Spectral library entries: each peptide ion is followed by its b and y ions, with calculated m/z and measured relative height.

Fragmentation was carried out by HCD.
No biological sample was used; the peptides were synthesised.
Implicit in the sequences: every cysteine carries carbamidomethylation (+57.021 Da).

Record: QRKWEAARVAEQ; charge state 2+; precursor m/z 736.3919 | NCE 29
147.076 ... 15 <y1>
285.167 ... 9 <b2>
513.783 ... 5 <b8^2+>
563.317 ... 3 <b9^2+>
594.312 ... 5 <y10^2+>
663.357 ... 45 <b11^2+>
672.363 ... 39 <y11^2+>
673.363 ... 3 <y6>
728.384 ... 100 <b5>
744.400 ... 13 <y7>
873.442 ... 6 <y8>
1059.522 ... 9 <y9>
1187.617 ... 16 <y10>

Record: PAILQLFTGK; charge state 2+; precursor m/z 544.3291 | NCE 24
147.113 ... 6 <y1>
169.097 ... 94 <b2>
204.134 ... 15 <y2>
282.181 ... 62 <b3>
305.182 ... 18 <y3>
395.265 ... 23 <b4>
452.250 ... 22 <y4>
460.284 ... 5 <y8^2+>
523.324 ... 15 <b5>
565.334 ... 27 <y5>
636.408 ... 16 <b6>
693.393 ... 54 <y6>
783.476 ... 9 <b7>
806.477 ... 98 <y7>
884.524 ... 6 <b8>
919.561 ... 100 <y8>
941.545 ... 1 <b9>
990.598 ... 47 <y9>

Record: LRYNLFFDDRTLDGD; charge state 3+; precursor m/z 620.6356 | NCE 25
134.045 ... 32 <y1>
191.066 ... 35 <y2>
270.192 ... 1 <b2>
274.153 ... 3 <b4^2+>
306.093 ... 16 <y3>
330.695 ... 11 <b5^2+>
404.229 ... 12 <b6^2+>
419.177 ... 2 <y4>
477.763 ... 4 <b7^2+>
527.228 ... 18 <y9^2+>
547.299 ... 23 <b4>
600.762 ... 6 <y10^2+>
660.383 ... 100 <b5>
670.841 ... 12 <b10^2+>
676.326 ... 5 <y6>
721.365 ... 12 <b11^2+>
777.907 ... 59 <b12^2+>
791.353 ... 19 <y7>
807.451 ... 60 <b6>
835.420 ... 81 <b13^2+>
863.931 ... 34 <b14^2+>
906.380 ... 54 <y8>
954.520 ... 3 <b7>
1053.448 ... 67 <y9>
1200.517 ... 6 <y10>

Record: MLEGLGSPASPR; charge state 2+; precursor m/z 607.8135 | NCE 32
175.119 ... 17 <y1>
245.132 ... 43 <b2>
359.204 ... 9 <y3>
374.174 ... 8 <b3>
431.196 ... 13 <b4>
527.294 ... 47 <y5>
614.326 ... 24 <y6>
671.347 ... 100 <y7>
784.431 ... 8 <y8>
841.453 ... 64 <y9>
970.495 ... 76 <y10>

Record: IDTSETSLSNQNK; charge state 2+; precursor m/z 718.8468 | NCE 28
147.113 ... 15 <y1>
229.118 ... 65 <b2>
261.156 ... 16 <y2>
330.166 ... 29 <b3>
389.214 ... 12 <y3>
417.198 ... 4 <b4>
503.257 ... 26 <y4>
546.241 ... 13 <b5>
554.267 ... 3 <y10^2+>
590.289 ... 69 <y5>
604.791 ... 12 <y11^2+>
647.288 ... 6 <b6>
662.305 ... 18 <y12^2+>
703.373 ... 35 <y6>
734.320 ... 4 <b7>
790.405 ... 64 <y7>
891.453 ... 100 <y8>
1020.496 ... 43 <y9>
1107.528 ... 40 <y10>
1208.575 ... 33 <y11>
1323.602 ... 25 <y12>

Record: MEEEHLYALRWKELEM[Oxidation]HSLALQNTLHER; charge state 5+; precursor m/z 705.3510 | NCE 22
175.119 ... 30 <y1>
261.090 ... 86 <b2>
385.201 ... 38 <y6^2+>
441.220 ... 94 <y3>
449.230 ... 20 <y7^2+>
473.588 ... 23 <y12^3+>
522.600 ... 58 <y13^3+>
541.291 ... 25 <y9^2+>
554.305 ... 67 <y4>
597.833 ... 50 <y10^2+>
603.309 ... 31 <y15^3+>
641.349 ... 29 <y11^2+>
653.321 ... 100 <b15^3+>
655.352 ... 61 <y5>
709.879 ... 33 <y12^2+>
748.019 ... 38 <b17^3+>
838.403 ... 44 <b20^3+>
858.414 ... 28 <b13^2+>